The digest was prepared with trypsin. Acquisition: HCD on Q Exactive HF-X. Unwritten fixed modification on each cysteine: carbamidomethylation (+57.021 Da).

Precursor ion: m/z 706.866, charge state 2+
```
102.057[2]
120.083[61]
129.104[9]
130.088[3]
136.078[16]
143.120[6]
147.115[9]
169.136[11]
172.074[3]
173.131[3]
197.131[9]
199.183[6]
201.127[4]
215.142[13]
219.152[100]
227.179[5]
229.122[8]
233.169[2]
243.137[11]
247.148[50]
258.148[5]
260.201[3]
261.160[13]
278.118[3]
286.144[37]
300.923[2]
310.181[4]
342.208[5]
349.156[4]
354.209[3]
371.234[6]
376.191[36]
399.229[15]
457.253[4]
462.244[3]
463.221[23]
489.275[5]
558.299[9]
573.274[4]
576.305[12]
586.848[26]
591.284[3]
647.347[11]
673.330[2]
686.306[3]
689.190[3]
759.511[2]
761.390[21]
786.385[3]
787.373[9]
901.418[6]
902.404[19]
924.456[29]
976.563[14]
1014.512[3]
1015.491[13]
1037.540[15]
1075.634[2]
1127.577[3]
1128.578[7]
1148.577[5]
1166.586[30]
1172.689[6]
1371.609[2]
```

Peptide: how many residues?
Length: 12 residues.

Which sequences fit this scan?
FVELYNALSDNK
Confidence: confident

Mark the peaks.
[(219.15, "a2"), (120.08, "imm(F)"), (247.15, "b2"), (376.19, "b3"), (1166.59, "y10"), (924.46, "y8"), (463.22, "y4"), (761.39, "y7"), (136.08, "imm(Y)"), (1037.54, "b9"), (261.16, "y2"), (215.14, "int EL-CO"), (576.31, "y5"), (647.35, "y6"), (243.14, "int EL"), (558.30, "y5-H2O"), (129.10, "y1-H2O"), (147.12, "y1"), (229.12, "int VE"), (1148.58, "y10-H2O"), (342.21, "int VEL"), (489.28, "b4"), (349.16, "int YNA"), (201.13, "int LS"), (130.09, "y1-NH3"), (278.12, "int YN"), (173.13, "int LS-CO"), (462.24, "int LYNA"), (102.06, "imm(E)")]
Probably co-isolated: GDILIDGGNTFYK, 2+, precursor 706.87. Ions: b3 286.14, y2 310.18, b4 399.23, y3 457.25, y7 786.39, y8 901.42